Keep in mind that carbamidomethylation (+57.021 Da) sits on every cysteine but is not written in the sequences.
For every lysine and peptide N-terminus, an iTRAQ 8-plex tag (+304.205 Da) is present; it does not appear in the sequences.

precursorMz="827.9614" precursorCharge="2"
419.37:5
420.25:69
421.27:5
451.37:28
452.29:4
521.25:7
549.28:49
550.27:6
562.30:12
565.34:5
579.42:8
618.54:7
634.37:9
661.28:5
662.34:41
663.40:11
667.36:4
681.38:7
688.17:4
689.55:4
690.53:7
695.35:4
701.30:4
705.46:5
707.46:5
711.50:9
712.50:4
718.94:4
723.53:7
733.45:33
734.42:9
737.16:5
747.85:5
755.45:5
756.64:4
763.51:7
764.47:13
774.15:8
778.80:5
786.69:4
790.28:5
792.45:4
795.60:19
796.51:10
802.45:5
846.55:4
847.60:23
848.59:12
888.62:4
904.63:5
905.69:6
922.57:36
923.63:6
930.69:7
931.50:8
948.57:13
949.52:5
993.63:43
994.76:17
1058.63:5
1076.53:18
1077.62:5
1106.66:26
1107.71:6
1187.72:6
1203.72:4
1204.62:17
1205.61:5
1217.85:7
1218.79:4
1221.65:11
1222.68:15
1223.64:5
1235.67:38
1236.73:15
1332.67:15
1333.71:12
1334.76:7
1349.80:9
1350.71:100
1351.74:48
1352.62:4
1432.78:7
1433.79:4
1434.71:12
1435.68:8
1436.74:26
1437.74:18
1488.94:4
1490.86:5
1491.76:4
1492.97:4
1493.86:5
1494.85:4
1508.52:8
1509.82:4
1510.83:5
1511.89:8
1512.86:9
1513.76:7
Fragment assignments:
451.37	y1
579.42	y2
707.46	y3
922.57	y5
993.63	y6
1106.66	y7
1235.67	y8
420.25	b1
549.28	b2
662.34	b3
733.45	b4
847.60	b5
948.57	b6
1076.53	b7
1204.62	b8
562.30	y2-17
931.50	b6-17
1058.63	b7-18
521.25	a2
634.37	a3
705.46	a4
421.27	b1+i
452.29	y1+i
550.27	b2+i
663.40	b3+i
734.42	b4+i
848.59	b5+i
923.63	y5+i
949.52	b6+i
994.76	y6+i
1077.62	b7+i
1107.71	y7+i
1205.61	b8+i
1236.73	y8+i
Putative IDs:
* DELANTQQK, firm
Modifications: only the fixed ones; Calculated mass: 1653.9147 Da; Mass error: -3.9 ppm; Share of listed intensity explained: 50%; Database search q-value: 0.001; Neutral mass: 1653.908 Da; Order not fixed by the main ion series: none

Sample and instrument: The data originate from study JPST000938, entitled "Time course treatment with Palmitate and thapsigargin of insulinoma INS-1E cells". Sample from Rattus rattus. Rat INS-1E insulinoma cells were treated with palmitate or thapsigargin over a time course (0, 4, 16, 24 h) in biological duplicate, each set labelled with iTRAQ 8-plex. The study maps the beta-cell proteome response to lipotoxicity and ER stress. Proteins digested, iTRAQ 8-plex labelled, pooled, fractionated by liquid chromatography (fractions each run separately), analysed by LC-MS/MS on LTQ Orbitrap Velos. Conditions of this sample: material: INS-1E insulinoma cells; strain: INS-1E. The sample was digested using trypsin. The spectra come from LTQ Orbitrap Velos, and fragmentation was by CID. Low-resolution MS/MS; allow 0.5 m/z on fragment masses.